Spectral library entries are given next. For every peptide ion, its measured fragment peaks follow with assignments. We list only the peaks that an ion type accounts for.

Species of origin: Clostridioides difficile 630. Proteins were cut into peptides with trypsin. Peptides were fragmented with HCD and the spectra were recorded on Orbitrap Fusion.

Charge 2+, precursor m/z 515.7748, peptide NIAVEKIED
BEGIN PEAKS
200.139;100.0 = a2
228.135;25.0 = b2
245.077;5.5 = y2-H2O
299.171;9.6 = b3
353.218;3.6 = internal EKI-H2O
371.230;12.3 = internal EKI
428.252;7.1 = internal AVEK
470.299;6.2 = internal VEKI
500.273;4.2 = internal EKIE
504.267;9.8 = y4
633.309;9.2 = y5
803.412;13.1 = y7
END PEAKS
Posterior probability: 98%

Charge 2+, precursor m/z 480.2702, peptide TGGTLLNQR
BEGIN PEAKS
158.092;10.7 = y1-NH3
159.076;44.3 = b2
175.119;54.0 = y1
198.088;16.8 = b3-H2O
216.098;32.4 = b3
286.150;9.2 = y2-NH3
299.135;23.4 = b4-H2O
303.177;24.6 = y2
317.144;9.8 = b4
392.228;8.8 = y7-H2O++
400.194;11.1 = y3-NH3
417.219;51.2 = y3
530.304;100.0 = y4
643.389;58.7 = y5
783.443;8.5 = y7-H2O
801.459;43.5 = y7
840.463;9.9 = y8-H2O
858.479;38.9 = y8
END PEAKS
Posterior probability: 90%